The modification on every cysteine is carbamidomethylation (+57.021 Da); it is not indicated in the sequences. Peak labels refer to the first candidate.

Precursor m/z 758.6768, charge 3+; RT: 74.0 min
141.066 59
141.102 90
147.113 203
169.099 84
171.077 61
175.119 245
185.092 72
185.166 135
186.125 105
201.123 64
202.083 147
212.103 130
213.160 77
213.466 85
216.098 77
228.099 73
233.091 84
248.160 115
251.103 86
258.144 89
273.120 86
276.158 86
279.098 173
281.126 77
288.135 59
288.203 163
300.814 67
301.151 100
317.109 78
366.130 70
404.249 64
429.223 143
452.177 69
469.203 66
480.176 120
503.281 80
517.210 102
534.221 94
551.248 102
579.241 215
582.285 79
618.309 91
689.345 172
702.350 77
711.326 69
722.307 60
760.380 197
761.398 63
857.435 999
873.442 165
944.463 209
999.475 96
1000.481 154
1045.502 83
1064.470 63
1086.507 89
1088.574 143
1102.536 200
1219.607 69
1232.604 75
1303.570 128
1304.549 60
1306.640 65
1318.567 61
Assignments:
int. PA-CO	141.102
y1	147.113
int. PA	169.099
int. SP	185.092
int. SN	202.083
int. QS	216.098
a2	251.103
y2-H2O	258.144
int. SGQ	273.120
y2	276.158
b2	279.098
y5-NH3++	301.151
int. DSN	317.109
b3	366.130
y8++	429.223
a4	452.177
int. PAADN	469.203
b4	480.176
y4	503.281
a5	551.248
b5	579.241
int. PAADNI	582.285
y5	618.309
y6	689.345
y7	760.380
y8	857.435
y9	944.463
y10	1045.502
y11	1102.536
Candidate: YDSNVSGQSSFGTSPAADNIEK [0.99]
Matched intensity: 56%; Bond coverage: 14 of 21; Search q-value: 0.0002; From protein: OCIA domain-containing protein 1 (Ociad1, Q5XIG4); Position in protein: 134-155; Organism: Rattus norvegicus; Neutral mass: 2273.009 Da; Residues whose order the peaks leave open: Y1-D2, S6-F11, N19-I20

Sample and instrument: The specimen is from Rattus norvegicus. Sample details: strain: Sprague-Dawley; material: liver; treatment: disulfiram; dose: 100 mg/kg body weight; medium: standard diet; time: 12 weeks. Digested with trypsin. Instrument: Q Exactive, HCD.